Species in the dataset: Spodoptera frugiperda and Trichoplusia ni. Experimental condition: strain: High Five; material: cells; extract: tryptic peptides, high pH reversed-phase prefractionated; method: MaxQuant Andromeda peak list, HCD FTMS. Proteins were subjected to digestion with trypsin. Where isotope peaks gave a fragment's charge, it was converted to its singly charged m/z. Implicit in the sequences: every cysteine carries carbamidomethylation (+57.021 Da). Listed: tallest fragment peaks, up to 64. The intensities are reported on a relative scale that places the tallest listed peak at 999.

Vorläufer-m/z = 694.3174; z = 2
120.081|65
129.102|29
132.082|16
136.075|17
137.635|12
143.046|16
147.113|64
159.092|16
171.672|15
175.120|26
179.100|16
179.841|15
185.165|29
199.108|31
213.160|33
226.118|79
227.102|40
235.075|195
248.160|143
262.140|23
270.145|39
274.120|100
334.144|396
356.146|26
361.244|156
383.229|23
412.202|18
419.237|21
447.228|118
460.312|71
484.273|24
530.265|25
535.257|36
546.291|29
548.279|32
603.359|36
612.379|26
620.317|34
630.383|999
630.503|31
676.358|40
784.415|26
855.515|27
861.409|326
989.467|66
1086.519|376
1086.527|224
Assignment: DWPQWEELER
Conf.: 98%
Not ruled out: nothing close
Modifications: none
Formula: C63H86N16O20
Theoretical neutral mass: 1386.6204 Da
Mass error: -0.1 ppm
Explained intensity: 22%
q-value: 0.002
Observed mass: 1386.620 Da
Order not shown by the fragments: D1-W2, W5-E6, E7-E9
Matched peaks: 159.092 [immonium W], 175.120 [y1], 274.120 [a2], 546.291 [y4], 861.409 [y6], 989.467 [y7], 1086.519 [y8]